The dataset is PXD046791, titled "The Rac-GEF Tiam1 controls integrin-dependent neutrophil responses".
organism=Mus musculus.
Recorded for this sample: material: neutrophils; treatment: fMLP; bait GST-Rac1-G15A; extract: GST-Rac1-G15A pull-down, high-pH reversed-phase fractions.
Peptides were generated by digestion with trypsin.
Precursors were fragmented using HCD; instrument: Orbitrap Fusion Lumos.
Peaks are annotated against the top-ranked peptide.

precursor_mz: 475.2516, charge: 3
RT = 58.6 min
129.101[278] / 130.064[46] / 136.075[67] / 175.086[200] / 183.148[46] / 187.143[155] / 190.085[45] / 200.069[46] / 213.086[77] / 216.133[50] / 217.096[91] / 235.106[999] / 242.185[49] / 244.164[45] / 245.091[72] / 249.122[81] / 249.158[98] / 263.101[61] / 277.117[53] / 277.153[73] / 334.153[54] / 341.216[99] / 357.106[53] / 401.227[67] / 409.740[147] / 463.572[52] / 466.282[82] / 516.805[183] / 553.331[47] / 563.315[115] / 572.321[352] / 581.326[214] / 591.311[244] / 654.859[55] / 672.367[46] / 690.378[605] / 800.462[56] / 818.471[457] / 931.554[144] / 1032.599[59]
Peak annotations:
* 129.10 = y(1)-H2O
* 216.13 = y(2)
* 235.11 = a(2)
* 242.19 = internal-LK
* 245.09 = b(2)-H2O
* 249.12 = internal-FE-CO
* 263.10 = b(2)
* 277.12 = internal-FE
* 401.23 = y(7)-NH3(2+)
* 409.74 = y(7)(2+)
* 466.28 = y(8)(2+)
* 516.81 = y(9)(2+)
* 572.32 = y(10)-H2O(2+)
* 581.33 = y(10)(2+)
* 591.31 = y(5)
* 654.86 = y(11)(2+)
* 672.37 = y(6)-H2O
* 690.38 = y(6)
* 800.46 = y(7)-H2O
* 818.47 = y(7)
* 931.55 = y(8)
* 1032.60 = y(9)
Match: DFETLKVDFLS(-h2o)K (60%); alternatively DFETLKVD(-h2o)FLSK (30%)
The site of the modification is ambiguous.